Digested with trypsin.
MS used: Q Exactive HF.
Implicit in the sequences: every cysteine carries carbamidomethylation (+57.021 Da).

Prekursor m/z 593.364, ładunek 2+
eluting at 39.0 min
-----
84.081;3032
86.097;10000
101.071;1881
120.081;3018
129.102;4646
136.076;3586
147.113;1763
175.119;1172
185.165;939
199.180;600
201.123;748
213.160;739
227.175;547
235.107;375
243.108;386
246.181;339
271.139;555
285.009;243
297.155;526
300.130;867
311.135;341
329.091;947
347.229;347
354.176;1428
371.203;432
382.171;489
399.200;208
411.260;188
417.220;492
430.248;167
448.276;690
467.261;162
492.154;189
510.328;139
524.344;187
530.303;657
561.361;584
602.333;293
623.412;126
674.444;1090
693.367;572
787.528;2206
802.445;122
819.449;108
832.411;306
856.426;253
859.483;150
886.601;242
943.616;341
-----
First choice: GANGVIIITTVK - 0.99
Elemental formula: C53H96N14O16; Share of listed intensity explained: 68%; Cleavages seen: 9 of 11; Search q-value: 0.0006
Annotated peaks: 84.08 imm K-NH3; 86.10 imm L/I; 101.07 a2; 129.10 y1-H2O; 147.11 y1; 185.17 VI-CO internal; 199.18 II-CO internal; 201.12 TV internal; 213.16 VI internal; 227.18 II internal; 243.11 b3; 246.18 y2; 271.14 NGV internal; 300.13 b4; 347.23 y3; 371.20 a5; 382.17 b5-NH3; 399.20 b5; 448.28 y4; 561.36 y5; 674.44 y6; 787.53 y7; 886.60 y8; 943.62 y9